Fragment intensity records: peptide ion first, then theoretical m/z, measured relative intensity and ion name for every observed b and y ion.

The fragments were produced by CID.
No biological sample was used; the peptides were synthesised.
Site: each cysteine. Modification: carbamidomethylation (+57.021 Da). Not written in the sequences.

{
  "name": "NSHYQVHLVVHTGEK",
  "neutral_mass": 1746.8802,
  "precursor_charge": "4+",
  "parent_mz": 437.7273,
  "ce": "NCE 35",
  "msms": [[147.113,10.8,"y1"],[167.092,1.6,"y3^2+"],[170.074,0.6,"b3^2+"],[191.099,0.6,"y5^3+"],[202.082,10.4,"b2"],[217.616,2.7,"y4^2+"],[224.122,0.7,"y6^3+"],[257.145,1.3,"y7^3+"],[276.155,2.1,"y2"],[286.145,5.9,"y5^2+"],[294.840,1.2,"y8^3+"],[327.163,3.6,"b8^3+"],[333.177,19.4,"y3"],[339.141,7.9,"b3"],[340.526,11.0,"y9^3+"],[360.186,2.4,"b9^3+"],[365.169,1.9,"b6^2+"],[373.549,8.1,"y10^3+"],[385.214,5.7,"y7^2+"],[393.209,4.3,"b10^3+"],[416.235,22.6,"y11^3+"],[434.225,1.4,"y4"],[470.589,27.7,"y12^3+"],[472.577,5.9,"b12^3+"],[490.241,10.1,"b8^2+"],[491.585,5.1,"b13^3+"],[502.204,8.9,"b4"],[510.285,59.1,"y9^2+"],[516.276,100.0,"y13^3+"],[534.599,69.6,"b14^3+"],[539.775,19.0,"b9^2+"],[545.286,27.1,"y14^3+"],[559.819,9.6,"y10^2+"],[571.283,4.0,"y5"],[589.309,26.6,"b10^2+"],[623.849,8.1,"y11^2+"],[630.263,7.8,"b5"],[657.839,1.1,"b11^2+"],[670.352,6.5,"y6"],[705.380,4.8,"y12^2+"],[708.363,0.9,"b12^2+"],[729.331,4.1,"b6"],[769.420,2.7,"y7"],[817.426,0.3,"y14^2+"],[866.390,0.9,"b7"],[882.504,1.0,"y8"],[1019.563,0.2,"y9"],[1078.543,0.2,"b9"],[1246.690,0.1,"y11"]]
}

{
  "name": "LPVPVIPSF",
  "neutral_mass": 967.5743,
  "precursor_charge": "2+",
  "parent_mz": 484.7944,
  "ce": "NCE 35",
  "msms": [[166.086,16.1,"y1"],[211.144,1.1,"b2"],[253.118,5.0,"y2"],[310.213,4.5,"b3"],[350.171,85.2,"y3"],[407.265,60.5,"b4"],[463.255,16.5,"y4"],[506.334,3.7,"b5"],[619.418,100.0,"b6"],[659.376,4.1,"y6"],[716.471,2.2,"b7"],[803.503,30.8,"b8"]]
}

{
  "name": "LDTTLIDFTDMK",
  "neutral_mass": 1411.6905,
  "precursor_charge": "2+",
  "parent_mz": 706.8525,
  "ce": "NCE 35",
  "msms": [[229.118,1.6,"b2"],[278.153,6.1,"y2"],[330.166,3.1,"b3"],[393.180,6.4,"y3"],[431.214,8.0,"b4"],[435.207,0.4,"y7^2+"],[494.228,7.8,"y4"],[542.273,100.0,"y9^2+"],[544.298,26.6,"b5"],[592.797,12.2,"y10^2+"],[641.296,15.3,"y5"],[650.310,4.1,"y11^2+"],[657.382,20.8,"b6"],[756.323,52.4,"y6"],[772.409,6.4,"b7"],[869.407,78.4,"y7"],[919.477,3.7,"b8"],[982.491,19.2,"y8"],[1020.525,6.2,"b9"],[1083.539,8.8,"y9"],[1135.552,6.0,"b10"],[1184.587,10.4,"y10"],[1266.592,4.0,"b11"],[1299.614,1.3,"y11"]]
}